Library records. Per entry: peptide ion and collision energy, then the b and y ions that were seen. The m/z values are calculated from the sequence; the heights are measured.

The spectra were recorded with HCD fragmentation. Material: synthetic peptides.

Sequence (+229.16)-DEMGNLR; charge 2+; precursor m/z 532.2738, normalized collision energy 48
175.1190 999 y(1)
288.2030 130 y(2)
345.1971 420 b(1)
402.2459 20 y(3)
459.2674 100 y(4)
474.2397 719 b(2)
590.3079 190 y(5)
605.2802 250 b(3)
662.3017 380 b(4)
719.3505 320 y(6)
776.3446 270 b(5)

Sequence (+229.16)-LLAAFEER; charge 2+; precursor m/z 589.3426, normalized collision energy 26
175.1190 370 y(1)
304.1616 999 y(2)
343.2543 250 b(1)
456.3383 150 b(2)
527.3754 110 b(3)
598.4125 180 b(4)
651.3097 60 y(5)
722.3468 120 y(6)
745.4810 180 b(5)
835.4308 260 y(7)
874.5236 909 b(6)
1003.5662 300 b(7)

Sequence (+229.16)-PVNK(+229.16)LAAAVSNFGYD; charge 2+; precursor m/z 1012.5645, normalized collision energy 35
297.1081 60 y(2)
426.2914 80 b(2)
501.1980 30 y(4)
576.8789 529 b(7)++
612.3975 999 b(8)++
661.9316 470 b(9)++
705.4477 380 b(10)++
762.4691 649 b(11)++
836.0034 210 b(12)++
864.5141 240 b(13)++
897.5922 100 b(4)
946.0457 40 b(14)++
1010.6763 90 b(5)
1081.7134 120 b(6)
1152.7505 120 b(7)
1223.7876 160 b(8)
1322.8561 70 b(9)
1523.9310 40 b(11)